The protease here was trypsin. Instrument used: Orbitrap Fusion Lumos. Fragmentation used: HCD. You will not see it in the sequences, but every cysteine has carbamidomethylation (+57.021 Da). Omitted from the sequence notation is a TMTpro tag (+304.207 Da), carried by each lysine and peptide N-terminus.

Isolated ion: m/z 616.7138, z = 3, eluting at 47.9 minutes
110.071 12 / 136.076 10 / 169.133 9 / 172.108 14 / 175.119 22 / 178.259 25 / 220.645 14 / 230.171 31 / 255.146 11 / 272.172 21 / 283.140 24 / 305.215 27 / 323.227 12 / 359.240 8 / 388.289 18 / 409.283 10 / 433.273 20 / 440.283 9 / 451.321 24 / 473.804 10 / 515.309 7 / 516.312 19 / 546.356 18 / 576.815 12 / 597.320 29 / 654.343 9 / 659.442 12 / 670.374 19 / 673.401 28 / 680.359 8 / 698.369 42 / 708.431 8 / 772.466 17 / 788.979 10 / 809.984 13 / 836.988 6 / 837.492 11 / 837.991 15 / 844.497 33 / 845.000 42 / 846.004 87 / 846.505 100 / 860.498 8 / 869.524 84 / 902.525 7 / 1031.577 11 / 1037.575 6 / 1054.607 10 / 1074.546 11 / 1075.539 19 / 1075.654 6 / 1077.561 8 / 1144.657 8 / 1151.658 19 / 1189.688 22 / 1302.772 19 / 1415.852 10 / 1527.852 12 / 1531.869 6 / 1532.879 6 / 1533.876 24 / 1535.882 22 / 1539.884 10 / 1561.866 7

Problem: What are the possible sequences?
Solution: QIINEELKPR
Probability: 99%

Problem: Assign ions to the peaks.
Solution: 175.119 y1, 255.146 y2-NH3, 272.172 y2, 305.215 whole tag, 409.283 y4^2, 433.273 b1, 473.804 y5^2, 546.356 b2, 659.442 b3, 708.431 y9^2, 788.979 b8^2, 902.525 b5, 1031.577 b6, 1075.654 y6, 1144.657 b7, 1189.688 y7, 1302.772 y8, 1415.852 y9